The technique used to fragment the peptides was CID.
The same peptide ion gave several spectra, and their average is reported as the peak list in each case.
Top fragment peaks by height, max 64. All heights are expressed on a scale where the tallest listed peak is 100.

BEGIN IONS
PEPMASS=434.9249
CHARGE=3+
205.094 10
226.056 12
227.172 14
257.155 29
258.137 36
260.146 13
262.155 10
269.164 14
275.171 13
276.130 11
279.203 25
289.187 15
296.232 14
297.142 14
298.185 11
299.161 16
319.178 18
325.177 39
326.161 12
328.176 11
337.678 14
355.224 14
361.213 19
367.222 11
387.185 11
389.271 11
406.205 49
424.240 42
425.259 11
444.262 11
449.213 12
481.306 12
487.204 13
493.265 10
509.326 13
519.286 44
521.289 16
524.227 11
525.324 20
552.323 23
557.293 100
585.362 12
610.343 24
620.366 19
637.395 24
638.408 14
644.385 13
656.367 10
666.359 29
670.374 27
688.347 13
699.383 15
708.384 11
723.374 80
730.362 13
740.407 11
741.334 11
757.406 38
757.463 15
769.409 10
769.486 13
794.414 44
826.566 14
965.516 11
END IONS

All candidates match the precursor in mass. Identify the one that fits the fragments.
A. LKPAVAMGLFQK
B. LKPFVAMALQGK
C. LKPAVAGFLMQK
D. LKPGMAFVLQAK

Choose C, LKPAVAGFLMQK. Looking at matched b and y ions, we get 4 for A, 1 for B, 9 for C and 0 for D.

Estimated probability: 99%
What each peak is: 275.171 (y(2) +QK), 406.205 (y(3) +M), 519.286 (y(4) +L), 260.146 (y(4)++), 666.359 (y(5) +F), 723.374 (y(6) +G), 794.414 (y(7) +A), 509.326 (b(5)), 637.395 (b(7) +AG), 257.155 (y(2)-H2O), 258.137 (y(2)-NH3), 325.177 (y(5)-NH3++), 620.366 (b(7)-NH3), 276.130 (internal AGF), 449.213 (internal GFLM), 638.408 (b(7) 13C)